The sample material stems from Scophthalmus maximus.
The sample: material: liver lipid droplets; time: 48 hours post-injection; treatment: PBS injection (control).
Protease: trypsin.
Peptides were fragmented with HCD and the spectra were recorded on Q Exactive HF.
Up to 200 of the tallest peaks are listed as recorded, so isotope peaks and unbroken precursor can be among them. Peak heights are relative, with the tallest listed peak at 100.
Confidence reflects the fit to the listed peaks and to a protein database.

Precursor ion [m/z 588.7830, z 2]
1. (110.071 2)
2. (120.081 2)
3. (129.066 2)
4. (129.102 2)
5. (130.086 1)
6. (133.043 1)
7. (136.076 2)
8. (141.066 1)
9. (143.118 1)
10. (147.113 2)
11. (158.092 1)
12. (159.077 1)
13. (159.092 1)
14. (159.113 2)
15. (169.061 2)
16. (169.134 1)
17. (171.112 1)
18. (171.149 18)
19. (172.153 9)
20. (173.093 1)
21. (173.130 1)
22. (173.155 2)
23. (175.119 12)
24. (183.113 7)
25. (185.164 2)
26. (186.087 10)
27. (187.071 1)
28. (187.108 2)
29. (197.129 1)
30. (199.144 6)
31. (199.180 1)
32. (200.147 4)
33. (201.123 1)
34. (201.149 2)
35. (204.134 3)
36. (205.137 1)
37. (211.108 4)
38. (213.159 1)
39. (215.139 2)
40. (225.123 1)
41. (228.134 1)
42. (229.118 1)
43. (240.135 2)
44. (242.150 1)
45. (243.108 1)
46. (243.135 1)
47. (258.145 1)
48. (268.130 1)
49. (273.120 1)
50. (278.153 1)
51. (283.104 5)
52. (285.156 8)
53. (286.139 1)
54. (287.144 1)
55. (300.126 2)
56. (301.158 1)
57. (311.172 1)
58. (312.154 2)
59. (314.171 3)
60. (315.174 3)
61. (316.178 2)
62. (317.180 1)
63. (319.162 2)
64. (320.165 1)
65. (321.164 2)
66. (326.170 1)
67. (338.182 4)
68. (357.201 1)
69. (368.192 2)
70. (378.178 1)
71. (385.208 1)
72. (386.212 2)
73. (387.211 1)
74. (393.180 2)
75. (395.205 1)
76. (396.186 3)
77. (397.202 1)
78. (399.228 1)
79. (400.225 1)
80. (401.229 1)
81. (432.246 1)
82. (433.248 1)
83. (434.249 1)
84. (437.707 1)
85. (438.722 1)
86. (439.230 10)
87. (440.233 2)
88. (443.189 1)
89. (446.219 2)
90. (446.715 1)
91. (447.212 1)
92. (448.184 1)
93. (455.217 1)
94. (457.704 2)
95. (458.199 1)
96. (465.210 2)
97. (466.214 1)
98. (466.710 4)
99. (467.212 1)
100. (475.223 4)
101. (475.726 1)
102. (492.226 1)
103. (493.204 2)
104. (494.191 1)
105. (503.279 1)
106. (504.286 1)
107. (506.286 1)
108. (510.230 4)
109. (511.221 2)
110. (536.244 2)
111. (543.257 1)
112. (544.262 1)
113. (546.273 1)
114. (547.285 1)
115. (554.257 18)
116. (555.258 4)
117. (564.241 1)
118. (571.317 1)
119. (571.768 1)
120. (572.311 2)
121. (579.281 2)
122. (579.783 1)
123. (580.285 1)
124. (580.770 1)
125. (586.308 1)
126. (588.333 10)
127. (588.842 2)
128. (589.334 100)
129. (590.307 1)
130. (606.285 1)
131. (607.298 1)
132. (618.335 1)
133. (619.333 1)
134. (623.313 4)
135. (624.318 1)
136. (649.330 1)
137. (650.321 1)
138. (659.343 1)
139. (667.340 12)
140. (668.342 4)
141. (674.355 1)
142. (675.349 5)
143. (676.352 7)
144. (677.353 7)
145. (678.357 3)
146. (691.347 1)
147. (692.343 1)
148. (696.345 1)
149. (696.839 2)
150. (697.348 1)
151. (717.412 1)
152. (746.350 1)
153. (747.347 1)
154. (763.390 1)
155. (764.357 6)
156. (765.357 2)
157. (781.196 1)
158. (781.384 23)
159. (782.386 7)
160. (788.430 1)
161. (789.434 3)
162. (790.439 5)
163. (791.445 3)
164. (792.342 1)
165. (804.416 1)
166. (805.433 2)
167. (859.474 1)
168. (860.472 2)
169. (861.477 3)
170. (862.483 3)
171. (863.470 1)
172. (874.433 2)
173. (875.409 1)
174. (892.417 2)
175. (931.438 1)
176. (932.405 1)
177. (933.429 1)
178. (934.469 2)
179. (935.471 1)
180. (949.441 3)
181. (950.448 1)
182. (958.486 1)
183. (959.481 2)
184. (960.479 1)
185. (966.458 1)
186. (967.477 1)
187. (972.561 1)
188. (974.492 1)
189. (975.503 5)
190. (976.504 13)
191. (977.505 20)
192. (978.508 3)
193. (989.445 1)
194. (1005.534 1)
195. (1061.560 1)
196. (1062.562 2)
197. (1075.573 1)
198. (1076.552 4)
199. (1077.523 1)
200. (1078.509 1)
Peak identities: 175.119 (y1), 338.182 (y2), 439.230 (y3), 554.257 (y4), 667.340 (y5), 781.384 (y6), 966.458 (y8), 211.108 (b2), 268.130 (b3), 396.186 (b4), 510.230 (b5), 623.313 (b6), 158.092 (y1-NH3), 536.244 (y4-H2O), 649.330 (y5-H2O), 650.321 (y5-NH3), 764.357 (y6-NH3), 892.417 (y7-NH3), 446.219 (y7-H2O++), 446.715 (y7-NH3++), 949.441 (y8-NH3), 475.223 (y8-NH3++), 378.178 (b4-H2O), 493.204 (b5-NH3), 606.285 (b6-NH3), 183.113 (a2), 240.135 (a3), 368.192 (a4), 285.156 (internal VGQ), 136.076 (immonium Y), 440.233 (y3 13C), 447.212 (y7-NH3++ 13C), 475.726 (y8-NH3++ 13C), 555.258 (y4 13C), 624.318 (b6 13C), 668.342 (y5 13C), 765.357 (y6-NH3 13C), 782.386 (y6 13C), 950.448 (y8-NH3 13C)
Likeliest peptide: [Gln->pyro-Glu]-QVGQNLDTYR
P(correct): 90%
Theoretical neutral mass: 1175.5571 Da | Explained intensity: 29% | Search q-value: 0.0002 | Order taken from the database: Q1-V2